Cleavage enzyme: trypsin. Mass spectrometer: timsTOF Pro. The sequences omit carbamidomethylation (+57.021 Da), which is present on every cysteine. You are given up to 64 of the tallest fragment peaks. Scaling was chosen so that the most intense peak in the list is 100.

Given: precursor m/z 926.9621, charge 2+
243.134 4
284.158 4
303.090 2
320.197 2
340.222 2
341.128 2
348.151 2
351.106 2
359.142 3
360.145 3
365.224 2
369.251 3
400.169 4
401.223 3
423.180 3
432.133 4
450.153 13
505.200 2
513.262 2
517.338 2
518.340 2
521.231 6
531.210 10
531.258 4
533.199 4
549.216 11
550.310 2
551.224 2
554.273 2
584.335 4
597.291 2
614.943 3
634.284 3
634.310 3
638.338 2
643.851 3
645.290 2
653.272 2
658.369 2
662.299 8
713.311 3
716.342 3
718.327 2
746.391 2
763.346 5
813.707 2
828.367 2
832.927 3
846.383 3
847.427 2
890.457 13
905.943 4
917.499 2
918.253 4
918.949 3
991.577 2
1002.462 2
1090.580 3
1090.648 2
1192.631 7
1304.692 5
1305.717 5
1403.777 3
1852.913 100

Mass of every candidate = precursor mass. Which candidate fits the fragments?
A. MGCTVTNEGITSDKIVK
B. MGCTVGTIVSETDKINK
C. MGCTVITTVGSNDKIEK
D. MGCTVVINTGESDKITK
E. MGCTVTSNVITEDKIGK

Answer: C

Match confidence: secure, 99%
Peaks accounted for: 517.34 (y_4), 746.39 (y_6), 890.46 (y_8), 1090.58 (y_10), 1304.69 (y_12), 1403.78 (y_13), 832.93 (y_15^2), 450.15 (b_4), 549.22 (b_5), 662.30 (b_6), 763.35 (b_7), 643.85 (y_12-H2O^2), 432.13 (b_4-H2O), 531.21 (b_5-H2O), 846.38 (b_8-H2O), 1002.46 (b_10-H2O), 1852.91 (prec)